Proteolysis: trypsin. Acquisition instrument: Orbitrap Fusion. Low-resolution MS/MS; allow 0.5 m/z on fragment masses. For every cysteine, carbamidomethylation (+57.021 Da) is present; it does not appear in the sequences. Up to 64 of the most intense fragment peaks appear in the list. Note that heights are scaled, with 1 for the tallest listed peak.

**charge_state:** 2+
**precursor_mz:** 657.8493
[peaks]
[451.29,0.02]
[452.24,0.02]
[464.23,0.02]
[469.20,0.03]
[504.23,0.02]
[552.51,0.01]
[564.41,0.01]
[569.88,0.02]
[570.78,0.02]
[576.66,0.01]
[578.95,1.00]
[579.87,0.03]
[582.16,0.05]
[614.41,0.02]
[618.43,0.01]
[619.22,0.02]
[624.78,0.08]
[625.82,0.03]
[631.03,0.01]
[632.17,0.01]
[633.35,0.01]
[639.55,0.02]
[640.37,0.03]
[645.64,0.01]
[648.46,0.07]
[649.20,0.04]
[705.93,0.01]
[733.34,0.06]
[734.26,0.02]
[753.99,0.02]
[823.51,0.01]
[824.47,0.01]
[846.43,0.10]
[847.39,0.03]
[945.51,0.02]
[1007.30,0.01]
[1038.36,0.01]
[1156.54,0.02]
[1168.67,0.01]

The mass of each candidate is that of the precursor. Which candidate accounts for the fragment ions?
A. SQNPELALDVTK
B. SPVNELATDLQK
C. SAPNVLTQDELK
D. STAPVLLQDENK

Answer: C, SAPNVLTQDELK. For the b and y ions, the match counts are 2 for A, 3 for B, 11 for C and 3 for D.

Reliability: confident, 99%
Fragment matches: 452.24 (b5-NH3), 469.20 (b5), 569.88 (y10-H2O(2+)), 578.95 (y10(2+)), 582.16 (b6), 733.34 (y6), 734.26 (y6 13C), 846.43 (y7), 847.39 (y7 13C)